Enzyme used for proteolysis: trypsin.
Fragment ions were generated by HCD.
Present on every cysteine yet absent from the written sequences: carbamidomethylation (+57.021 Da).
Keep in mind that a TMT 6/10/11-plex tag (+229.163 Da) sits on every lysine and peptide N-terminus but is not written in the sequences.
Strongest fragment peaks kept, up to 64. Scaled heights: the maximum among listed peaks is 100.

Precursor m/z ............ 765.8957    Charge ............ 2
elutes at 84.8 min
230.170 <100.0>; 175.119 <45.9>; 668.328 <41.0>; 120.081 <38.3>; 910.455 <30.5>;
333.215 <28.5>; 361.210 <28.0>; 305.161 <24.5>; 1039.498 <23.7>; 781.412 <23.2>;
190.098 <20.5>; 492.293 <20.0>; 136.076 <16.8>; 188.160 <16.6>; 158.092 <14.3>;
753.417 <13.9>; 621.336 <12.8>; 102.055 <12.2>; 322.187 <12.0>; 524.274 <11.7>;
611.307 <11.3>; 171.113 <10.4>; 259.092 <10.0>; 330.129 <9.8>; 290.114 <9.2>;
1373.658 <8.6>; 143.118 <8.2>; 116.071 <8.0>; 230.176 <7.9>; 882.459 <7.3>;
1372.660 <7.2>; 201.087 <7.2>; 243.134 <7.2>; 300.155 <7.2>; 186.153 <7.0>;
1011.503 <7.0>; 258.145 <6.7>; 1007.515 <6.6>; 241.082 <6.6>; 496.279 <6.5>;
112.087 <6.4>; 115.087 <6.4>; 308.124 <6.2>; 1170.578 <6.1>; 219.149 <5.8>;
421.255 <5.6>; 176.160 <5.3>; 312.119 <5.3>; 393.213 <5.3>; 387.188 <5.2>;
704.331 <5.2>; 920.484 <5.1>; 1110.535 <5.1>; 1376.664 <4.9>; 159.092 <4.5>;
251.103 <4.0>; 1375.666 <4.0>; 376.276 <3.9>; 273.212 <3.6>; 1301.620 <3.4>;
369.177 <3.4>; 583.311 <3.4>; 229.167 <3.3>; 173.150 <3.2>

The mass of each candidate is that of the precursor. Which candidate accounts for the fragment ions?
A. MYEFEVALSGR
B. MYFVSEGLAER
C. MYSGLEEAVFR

C; MYSGLEEAVFR.

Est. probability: 0.99
Matched peaks:
175.119  y1
322.187  y2
421.255  y3
492.293  y4
621.336  y5
920.484  y8
1007.515  y9
1170.578  y10
361.210  b1
524.274  b2
611.307  b3
668.328  b4
781.412  b5
910.455  b6
1039.498  b7
1110.535  b8
158.092  y1-17
305.161  y2-17
333.215  a1
496.279  a2
583.311  a3
753.417  a5
882.459  a6
1011.503  a7
143.118  int(GL-28)
171.113  int(GL)
201.087  int(EA)
241.082  int(EE-18)
243.134  int(LE)
251.103  int(YS)
258.145  int(SGL)
259.092  int(EE)
290.114  int(YSG-18)
300.155  int(GLE)
308.124  int(YSG)
312.119  int(EEA-18)
330.129  int(EEA)
387.188  int(SGLE)
102.055  immonium E
112.087  immonium R-17
120.081  immonium F
136.076  immonium Y
230.170  whole tag